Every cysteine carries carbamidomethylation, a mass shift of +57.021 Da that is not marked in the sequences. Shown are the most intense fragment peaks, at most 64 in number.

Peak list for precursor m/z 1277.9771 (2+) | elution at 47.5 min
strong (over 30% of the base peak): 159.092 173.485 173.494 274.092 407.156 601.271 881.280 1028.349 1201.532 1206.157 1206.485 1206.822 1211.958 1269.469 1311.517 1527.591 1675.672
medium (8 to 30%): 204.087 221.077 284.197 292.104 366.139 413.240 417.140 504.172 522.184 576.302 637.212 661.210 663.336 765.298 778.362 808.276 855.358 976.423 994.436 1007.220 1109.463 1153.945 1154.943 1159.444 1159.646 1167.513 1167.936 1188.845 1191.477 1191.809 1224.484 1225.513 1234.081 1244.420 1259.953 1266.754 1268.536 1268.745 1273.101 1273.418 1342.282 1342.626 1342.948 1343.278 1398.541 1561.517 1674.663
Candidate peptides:
* IAVEYSDSEDDSSEFDEDDWSD | very high
Modified residues: none; Calculated monoisotopic mass: 2553.9303 Da; Intensity explained: 46%; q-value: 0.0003; From protein: Actin-binding protein WASF2 (WASF2, Q9Y6W5); Observed mass: 2553.940 Da; Stretches of unproven order: I1-V3, S8-E9, D16-E17, S21-D22
What each peak is:
159.092,imm(W)
221.077,y2
284.197,b3
407.156,y3
413.240,b4
417.140,DDW internal
504.172,y4-18
522.184,y4
576.302,b5
637.212,y5
663.336,b6
778.362,b7
881.280,y7
976.423,b9-18
994.436,b9
1028.349,y8
1109.463,b10
1206.485,b11-18
1224.484,b11
1244.420,y10
1269.469,precursor-17^2
1311.517,b12
1398.541,b13
1527.591,b14
1561.517,y13
1674.663,b15
1675.672,b15+i

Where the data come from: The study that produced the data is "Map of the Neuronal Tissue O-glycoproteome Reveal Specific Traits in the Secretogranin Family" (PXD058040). The sample under study is from Homo sapiens. Experimental condition: strain: SH-SY5Y; material: conditioned culture medium (secretome); genotype: wild type; medium: serum-free RPMI. Digest: trypsin. The fragmentation method was HCD, and the measurements were made on Orbitrap Fusion.